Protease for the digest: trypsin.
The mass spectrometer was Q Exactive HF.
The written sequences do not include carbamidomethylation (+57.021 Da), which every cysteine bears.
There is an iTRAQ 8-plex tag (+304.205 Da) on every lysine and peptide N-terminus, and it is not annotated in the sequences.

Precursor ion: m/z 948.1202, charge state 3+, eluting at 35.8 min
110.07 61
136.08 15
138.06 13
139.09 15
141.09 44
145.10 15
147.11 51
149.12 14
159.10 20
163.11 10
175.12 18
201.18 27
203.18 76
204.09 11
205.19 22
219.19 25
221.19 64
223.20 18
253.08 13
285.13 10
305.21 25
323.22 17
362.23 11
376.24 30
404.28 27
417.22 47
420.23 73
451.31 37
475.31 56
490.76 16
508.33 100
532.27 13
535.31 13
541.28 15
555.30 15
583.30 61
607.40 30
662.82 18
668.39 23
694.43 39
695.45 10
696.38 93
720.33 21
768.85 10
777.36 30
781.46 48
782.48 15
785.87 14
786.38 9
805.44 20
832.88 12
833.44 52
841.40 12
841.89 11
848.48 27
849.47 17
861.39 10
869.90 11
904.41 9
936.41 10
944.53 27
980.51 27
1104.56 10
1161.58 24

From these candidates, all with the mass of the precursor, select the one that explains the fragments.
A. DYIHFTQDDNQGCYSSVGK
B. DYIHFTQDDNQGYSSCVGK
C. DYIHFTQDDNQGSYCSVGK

A, DYIHFTQDDNQGCYSSVGK. A count of matched b and y ions gives 21 for A, 18 for B and 19 for C.

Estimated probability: 0.99
Ions assigned:
immonium H 110.07
immonium Y 136.08
int(HF) 285.13
b4++ 417.22
b1 420.23
y1 451.31
b5++ 490.76
y2 508.33
b6-H2O++ 532.27
b6++ 541.28
a2 555.30
b2 583.30
y3 607.40
b8++ 662.82
a3 668.39
y4 694.43
b3 696.38
b9++ 720.33
b10-NH3++ 768.85
b10++ 777.36
y5 781.46
a4 805.44
b11-NH3++ 832.88
b4 833.44
b11++ 841.40
b12-NH3++ 861.39
b12++ 869.90
y6 944.53
b5 980.51
y7 1104.56
y8 1161.58